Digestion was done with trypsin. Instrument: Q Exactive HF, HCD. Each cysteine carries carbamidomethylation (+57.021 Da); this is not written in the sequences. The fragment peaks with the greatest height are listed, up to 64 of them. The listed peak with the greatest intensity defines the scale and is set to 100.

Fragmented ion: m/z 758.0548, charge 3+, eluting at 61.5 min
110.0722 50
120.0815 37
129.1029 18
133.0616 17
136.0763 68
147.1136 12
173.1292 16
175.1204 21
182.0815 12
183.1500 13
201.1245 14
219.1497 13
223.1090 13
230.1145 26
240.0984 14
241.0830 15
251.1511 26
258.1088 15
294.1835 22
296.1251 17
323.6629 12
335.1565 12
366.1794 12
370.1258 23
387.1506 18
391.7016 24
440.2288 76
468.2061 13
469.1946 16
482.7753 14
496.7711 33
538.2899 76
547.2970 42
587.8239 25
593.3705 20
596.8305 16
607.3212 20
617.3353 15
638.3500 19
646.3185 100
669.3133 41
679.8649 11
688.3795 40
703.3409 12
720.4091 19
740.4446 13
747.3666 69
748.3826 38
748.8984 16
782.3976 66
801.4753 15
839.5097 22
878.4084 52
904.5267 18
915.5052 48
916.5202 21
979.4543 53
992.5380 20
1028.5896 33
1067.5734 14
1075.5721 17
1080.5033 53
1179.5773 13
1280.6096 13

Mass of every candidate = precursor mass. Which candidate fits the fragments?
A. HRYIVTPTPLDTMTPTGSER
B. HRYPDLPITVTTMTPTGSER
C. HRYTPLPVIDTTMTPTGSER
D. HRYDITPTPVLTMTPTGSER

Candidate B: HRYPDLPITVTTMTPTGSER. Matches (b and y ions) = 7 for A, 18 for B, 9 for C and 6 for D.

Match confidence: 99%
Identified fragments:
| m/z | ion |
|---|---|
| 175.1204 | y1 |
| 646.3185 | y6 |
| 323.6629 | y6(2+) |
| 747.3666 | y7 |
| 878.4084 | y8 |
| 979.4543 | y9 |
| 1080.5033 | y10 |
| 1179.5773 | y11 |
| 1280.6096 | y12 |
| 669.3133 | b5 |
| 335.1565 | b5(2+) |
| 782.3976 | b6 |
| 391.7016 | b6(2+) |
| 440.2288 | b7(2+) |
| 992.5380 | b8 |
| 496.7711 | b8(2+) |
| 547.2970 | b9(2+) |
| 596.8305 | b10(2+) |
| 1075.5721 | b9-18 |
| 538.2899 | b9-18(2+) |
| 587.8239 | b10-18(2+) |
| 638.3500 | b11-18(2+) |
| 173.1292 | int(TV-28) |
| 201.1245 | int(TV) |
| 110.0722 | Imm-H |
| 136.0763 | Imm-Y |